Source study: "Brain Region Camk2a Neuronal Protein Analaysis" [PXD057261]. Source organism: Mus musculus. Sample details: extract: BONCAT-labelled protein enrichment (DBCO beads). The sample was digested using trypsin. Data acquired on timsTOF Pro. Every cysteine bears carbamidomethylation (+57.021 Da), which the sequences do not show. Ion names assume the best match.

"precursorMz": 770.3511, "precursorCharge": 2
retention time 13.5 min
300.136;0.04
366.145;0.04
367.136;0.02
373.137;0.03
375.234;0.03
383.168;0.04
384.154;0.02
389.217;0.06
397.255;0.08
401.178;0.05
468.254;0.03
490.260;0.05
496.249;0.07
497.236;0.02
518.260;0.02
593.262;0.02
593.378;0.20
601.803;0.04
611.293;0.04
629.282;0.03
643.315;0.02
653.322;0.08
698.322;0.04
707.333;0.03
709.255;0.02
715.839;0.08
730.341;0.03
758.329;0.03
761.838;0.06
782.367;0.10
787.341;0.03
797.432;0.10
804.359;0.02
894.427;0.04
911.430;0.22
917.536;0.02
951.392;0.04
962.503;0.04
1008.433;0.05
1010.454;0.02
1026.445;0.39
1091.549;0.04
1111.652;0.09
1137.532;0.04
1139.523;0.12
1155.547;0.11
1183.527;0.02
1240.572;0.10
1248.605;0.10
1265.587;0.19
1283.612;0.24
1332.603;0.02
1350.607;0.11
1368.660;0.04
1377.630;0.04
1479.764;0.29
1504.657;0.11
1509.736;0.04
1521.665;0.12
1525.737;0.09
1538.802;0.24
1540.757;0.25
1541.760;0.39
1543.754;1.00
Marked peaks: 1026.45 y8; 1139.52 y9; 1350.61 y11-H2O; 782.37 y6; 1240.57 y10; 653.32 y5; 496.25 b5-H2O; 761.84 parent-NH3++; 1008.43 y8-H2O; 401.18 b4; 490.26 y4; 383.17 b4-H2O; 300.14 b3; 730.34 a7; 629.28 b6; 375.23 y3; 758.33 b7; 384.15 b4-NH3; 497.24 b5-NH3
Best match: GNQTIDEEYDSIR
P(correct): 99%
Mods: none
Elemental formula: C63H98N18O27
Monoisotopic mass: 1538.6849 Da
Precursor error: +1.8 ppm
Intensity explained: 23%
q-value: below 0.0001
Observed mass: 1538.688 Da
Residues the ladder does not order: G1-Q3, S11-R13